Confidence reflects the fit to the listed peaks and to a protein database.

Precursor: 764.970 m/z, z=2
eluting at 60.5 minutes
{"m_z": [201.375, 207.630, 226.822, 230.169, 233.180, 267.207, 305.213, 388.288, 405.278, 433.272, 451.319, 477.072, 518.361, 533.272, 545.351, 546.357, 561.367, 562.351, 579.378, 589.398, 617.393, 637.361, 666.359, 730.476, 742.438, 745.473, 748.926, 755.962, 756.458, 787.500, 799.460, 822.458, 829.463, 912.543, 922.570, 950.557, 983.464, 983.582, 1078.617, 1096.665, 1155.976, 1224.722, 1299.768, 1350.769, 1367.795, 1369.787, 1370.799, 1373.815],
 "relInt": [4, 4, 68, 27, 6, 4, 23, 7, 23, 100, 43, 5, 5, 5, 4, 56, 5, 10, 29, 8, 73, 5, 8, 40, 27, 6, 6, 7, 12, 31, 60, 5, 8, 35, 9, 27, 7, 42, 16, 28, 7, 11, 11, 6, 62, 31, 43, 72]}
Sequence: [TMTpro]-QIALGYQK[TMTpro] - 99%
Chemical formula: C58[13C]14H119N13[15N]4O18 | Intensity explained: 63% | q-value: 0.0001 | Neutral mass: 1527.925 Da | Residues whose order the peaks leave open: none
Marked peaks: 451.319: y1; 579.378: y2; 742.438: y3; 799.460: y4; 912.543: y5; 983.582: y6; 1096.665: y7; 433.272: b1; 546.357: b2; 617.393: b3; 730.476: b4; 787.500: b5; 950.557: b6; 1078.617: b7; 561.367: y2-H2O; 562.351: y2-NH3; 405.278: a1; 518.361: a2; 589.398: a3; 922.570: a6; 755.962: parent-H2O^2+; 756.458: parent-NH3^2+; 305.213: cleaved tag

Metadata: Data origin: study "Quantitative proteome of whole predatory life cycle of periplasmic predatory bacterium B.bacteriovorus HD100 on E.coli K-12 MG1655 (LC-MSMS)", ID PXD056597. This one is from Bdellovibrio bacteriovorus HD100. Cell pellets boiled in SDS/DTT, SP3 cleanup, trypsin digestion, TMTpro 18-plex labelling with pooled reference, high-pH reversed-phase prefractionation into 9 pools, nano-LC C18 DDA on Orbitrap with HCD. Recorded for this sample: strain: HD100 and K-12 MG1655; material: cell pellet; genotype: wild type; medium: Ca/HEPES buffer. Digestion: trypsin. Acquisition was done on Orbitrap Fusion Lumos.